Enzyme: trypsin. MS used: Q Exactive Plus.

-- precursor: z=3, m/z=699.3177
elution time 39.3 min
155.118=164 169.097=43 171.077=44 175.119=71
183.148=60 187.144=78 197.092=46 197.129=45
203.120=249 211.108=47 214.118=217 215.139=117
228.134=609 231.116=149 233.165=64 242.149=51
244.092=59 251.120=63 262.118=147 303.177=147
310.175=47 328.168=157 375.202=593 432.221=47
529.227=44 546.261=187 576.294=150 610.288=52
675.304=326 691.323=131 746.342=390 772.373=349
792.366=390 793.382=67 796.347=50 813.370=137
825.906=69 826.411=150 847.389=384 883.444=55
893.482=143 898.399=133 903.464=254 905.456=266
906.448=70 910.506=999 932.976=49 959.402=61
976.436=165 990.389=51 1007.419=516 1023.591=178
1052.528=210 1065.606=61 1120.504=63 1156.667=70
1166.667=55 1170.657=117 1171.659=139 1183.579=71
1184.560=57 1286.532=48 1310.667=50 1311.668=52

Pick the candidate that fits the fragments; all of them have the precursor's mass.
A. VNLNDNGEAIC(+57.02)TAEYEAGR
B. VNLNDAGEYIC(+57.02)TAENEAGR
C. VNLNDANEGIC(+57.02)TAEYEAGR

B, sequence VNLNDAGEYIC(+57.02)TAENEAGR. Count of matched b and y ions: 4 for A, 12 for B and 4 for C.

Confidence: very strong
Interpreted peaks:
| m/z | ion |
|---|---|
| 175.12 | y1 |
| 197.09 | b2-NH3 |
| 214.12 | b2 |
| 244.09 | int DAG |
| 303.18 | y3 |
| 310.18 | b3-NH3 |
| 432.22 | y4 |
| 546.26 | y5 |
| 610.29 | b6-NH3 |
| 675.30 | y6 |
| 746.34 | y7 |
| 796.35 | b8-NH3 |
| 813.37 | b8 |
| 847.39 | y8 |
| 959.40 | b9-NH3 |
| 976.44 | b9 |
| 990.39 | y9-NH3 |
| 1007.42 | y9 |
| 1120.50 | y10 |